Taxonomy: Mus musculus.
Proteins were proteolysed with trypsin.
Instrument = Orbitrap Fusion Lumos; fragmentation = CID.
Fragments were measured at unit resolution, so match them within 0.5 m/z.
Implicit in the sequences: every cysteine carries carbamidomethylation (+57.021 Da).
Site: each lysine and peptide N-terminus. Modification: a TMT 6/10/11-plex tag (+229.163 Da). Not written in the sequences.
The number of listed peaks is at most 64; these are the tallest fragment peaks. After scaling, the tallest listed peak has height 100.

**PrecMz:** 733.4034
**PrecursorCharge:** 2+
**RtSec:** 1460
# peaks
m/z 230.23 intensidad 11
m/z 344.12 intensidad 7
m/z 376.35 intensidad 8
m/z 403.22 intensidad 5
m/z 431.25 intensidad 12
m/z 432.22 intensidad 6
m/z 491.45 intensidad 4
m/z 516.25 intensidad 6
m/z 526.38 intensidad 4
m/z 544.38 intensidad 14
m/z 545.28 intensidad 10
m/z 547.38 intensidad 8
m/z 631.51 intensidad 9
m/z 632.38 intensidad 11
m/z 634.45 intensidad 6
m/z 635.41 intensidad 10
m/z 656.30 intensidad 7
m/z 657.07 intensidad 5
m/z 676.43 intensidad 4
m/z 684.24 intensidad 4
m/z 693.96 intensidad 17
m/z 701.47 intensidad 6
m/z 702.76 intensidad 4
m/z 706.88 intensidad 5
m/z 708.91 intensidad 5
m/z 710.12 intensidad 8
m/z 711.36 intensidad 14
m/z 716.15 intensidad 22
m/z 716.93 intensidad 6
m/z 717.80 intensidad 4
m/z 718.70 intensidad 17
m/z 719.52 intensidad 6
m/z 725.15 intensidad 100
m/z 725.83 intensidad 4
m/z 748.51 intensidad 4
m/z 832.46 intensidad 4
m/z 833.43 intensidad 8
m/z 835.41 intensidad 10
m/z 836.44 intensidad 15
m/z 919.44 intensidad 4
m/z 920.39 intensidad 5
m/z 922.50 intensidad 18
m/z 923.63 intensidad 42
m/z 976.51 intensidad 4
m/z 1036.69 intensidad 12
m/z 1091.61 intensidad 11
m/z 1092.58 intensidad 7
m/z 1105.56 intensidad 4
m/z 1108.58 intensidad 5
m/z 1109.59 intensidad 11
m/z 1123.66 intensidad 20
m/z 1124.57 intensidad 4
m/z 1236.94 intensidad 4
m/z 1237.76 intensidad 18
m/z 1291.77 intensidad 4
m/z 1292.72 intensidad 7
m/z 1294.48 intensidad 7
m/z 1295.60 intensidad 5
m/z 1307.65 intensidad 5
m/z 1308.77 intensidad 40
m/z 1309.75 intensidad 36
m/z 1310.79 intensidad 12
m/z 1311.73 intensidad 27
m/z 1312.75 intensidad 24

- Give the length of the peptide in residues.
  The peptide is 10 residues long.

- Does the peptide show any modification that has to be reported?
  Nope.

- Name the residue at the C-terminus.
  That is lysine (K).

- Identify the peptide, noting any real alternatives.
  NSLSSNSGNK - very high

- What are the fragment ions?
  344.12 b1+; 376.35 y1+; 403.22 a2+; 431.25 b2+; 526.38 b3-H2O+; 544.38 b3+; 547.38 y3+; 631.51 b4+; 634.45 y4+; 701.47 b5-NH3+; 748.51 y5+; 832.46 b6+; 835.41 y6+; 919.44 b7+; 922.50 y7+; 976.51 b8+; 1105.56 y9-NH3+

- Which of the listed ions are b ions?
  b1, b2, b3, b4, b6, b7 and b8.

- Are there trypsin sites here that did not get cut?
  None were missed.